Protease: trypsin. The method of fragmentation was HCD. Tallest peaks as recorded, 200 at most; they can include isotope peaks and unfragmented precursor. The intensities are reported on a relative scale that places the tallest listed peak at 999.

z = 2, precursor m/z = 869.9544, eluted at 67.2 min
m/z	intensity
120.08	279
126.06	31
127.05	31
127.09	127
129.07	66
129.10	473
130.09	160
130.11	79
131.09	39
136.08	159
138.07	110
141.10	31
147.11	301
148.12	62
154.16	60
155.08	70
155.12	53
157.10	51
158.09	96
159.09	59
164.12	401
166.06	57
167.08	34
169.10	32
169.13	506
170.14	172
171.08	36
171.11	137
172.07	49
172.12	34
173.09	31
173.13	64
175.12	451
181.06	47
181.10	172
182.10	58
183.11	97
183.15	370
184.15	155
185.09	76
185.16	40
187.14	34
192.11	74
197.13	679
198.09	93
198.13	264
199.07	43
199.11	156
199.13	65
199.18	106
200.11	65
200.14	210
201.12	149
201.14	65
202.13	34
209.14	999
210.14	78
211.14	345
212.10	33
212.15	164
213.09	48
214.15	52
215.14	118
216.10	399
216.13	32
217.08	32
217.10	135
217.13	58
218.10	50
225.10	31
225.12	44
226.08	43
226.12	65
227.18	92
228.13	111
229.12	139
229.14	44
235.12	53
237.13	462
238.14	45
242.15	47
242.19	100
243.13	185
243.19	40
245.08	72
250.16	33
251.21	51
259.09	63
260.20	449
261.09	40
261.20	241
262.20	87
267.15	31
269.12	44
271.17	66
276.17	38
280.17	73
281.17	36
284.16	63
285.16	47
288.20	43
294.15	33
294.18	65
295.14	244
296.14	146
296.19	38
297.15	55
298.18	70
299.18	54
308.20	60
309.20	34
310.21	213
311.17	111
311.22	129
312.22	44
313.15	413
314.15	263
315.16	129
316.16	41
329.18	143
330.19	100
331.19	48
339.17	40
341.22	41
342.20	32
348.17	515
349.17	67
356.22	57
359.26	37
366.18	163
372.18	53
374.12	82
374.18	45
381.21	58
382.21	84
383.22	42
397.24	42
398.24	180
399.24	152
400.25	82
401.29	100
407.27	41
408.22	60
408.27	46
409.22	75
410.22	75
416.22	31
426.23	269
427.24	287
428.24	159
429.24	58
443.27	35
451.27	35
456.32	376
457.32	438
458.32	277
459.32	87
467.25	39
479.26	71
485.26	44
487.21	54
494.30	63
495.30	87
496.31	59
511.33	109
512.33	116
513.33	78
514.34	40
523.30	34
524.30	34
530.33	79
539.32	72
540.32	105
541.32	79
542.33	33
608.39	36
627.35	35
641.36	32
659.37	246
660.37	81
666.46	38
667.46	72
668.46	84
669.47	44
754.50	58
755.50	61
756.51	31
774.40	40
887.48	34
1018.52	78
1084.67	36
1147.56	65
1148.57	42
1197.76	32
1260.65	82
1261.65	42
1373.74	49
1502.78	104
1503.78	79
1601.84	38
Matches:
- HVEIIEMIDEELIR | 99%
Molecular formula: C76H127N19O25S; Precursor mass error: -1.7 ppm; Matched intensity: 21%; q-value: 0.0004; Measured neutral mass: 1737.894 Da
What each peak is:
158.09 y1-NH3
175.12 y1
209.14 a2
210.14 a2 M+1
237.13 b2
238.14 b2 M+1
271.17 y2-NH3
288.20 y2
342.20 VEI internal
348.17 b3-H2O
349.17 b3-H2O M+1
356.22 EII internal
366.18 b3
372.18 EEL internal
374.12 DEE internal
374.18 IEM internal
401.29 y3
451.27 a4
479.26 b4
485.26 EIIE internal
487.21 IDEE internal
530.33 y4
641.36 y5-H2O
659.37 y5
660.37 y5 M+1
774.40 y6
887.48 y7
1018.52 y8
1147.56 y9
1148.57 y9 M+1
1260.65 y10
1261.65 y10 M+1
1373.74 y11
1502.78 y12
1503.78 y12 M+1
1601.84 y13